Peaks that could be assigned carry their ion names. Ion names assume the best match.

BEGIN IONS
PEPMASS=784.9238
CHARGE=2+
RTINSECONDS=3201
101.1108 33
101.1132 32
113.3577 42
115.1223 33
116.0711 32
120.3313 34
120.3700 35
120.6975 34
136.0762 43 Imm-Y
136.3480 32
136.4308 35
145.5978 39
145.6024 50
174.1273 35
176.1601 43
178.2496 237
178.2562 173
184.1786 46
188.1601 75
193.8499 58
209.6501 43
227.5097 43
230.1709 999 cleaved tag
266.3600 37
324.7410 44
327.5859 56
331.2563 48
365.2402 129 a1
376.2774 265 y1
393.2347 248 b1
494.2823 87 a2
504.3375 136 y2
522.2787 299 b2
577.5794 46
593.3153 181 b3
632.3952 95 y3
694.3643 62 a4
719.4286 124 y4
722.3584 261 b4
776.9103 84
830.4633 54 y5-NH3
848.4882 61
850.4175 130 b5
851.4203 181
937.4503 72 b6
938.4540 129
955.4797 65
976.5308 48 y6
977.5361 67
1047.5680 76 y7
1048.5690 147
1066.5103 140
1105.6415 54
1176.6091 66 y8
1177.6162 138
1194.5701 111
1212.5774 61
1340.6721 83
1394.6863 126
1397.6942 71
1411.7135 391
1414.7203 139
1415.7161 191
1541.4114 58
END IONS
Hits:
1. (tmt)-YEAEQSQQK(tmt) | confident
Mods: a TMT 6/10/11-plex tag on the N-terminus and a TMT 6/10/11-plex tag on K9
Error: +5.3 ppm
Share of listed intensity explained: 48%
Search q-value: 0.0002
Protein match: Primosome, DnaD subunit (Dhaf_2786, B8FX91)
Species: Desulfitobacterium hafniense

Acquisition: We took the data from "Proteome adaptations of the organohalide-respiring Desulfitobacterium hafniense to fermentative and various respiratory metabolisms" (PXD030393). The sample analysed here came from Desulfitobacterium hafniense DCB-2. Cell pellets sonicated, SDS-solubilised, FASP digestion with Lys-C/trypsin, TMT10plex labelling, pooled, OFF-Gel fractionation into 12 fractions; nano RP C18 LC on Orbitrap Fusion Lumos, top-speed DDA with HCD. Experimental condition: strain: DCB-2; material: cells; extract: OFF-Gel peptide fraction; fraction: 02. The peptides come from proteins digested with trypsin. Mass spectrometer: Orbitrap Fusion Lumos. Fragmentation method: HCD.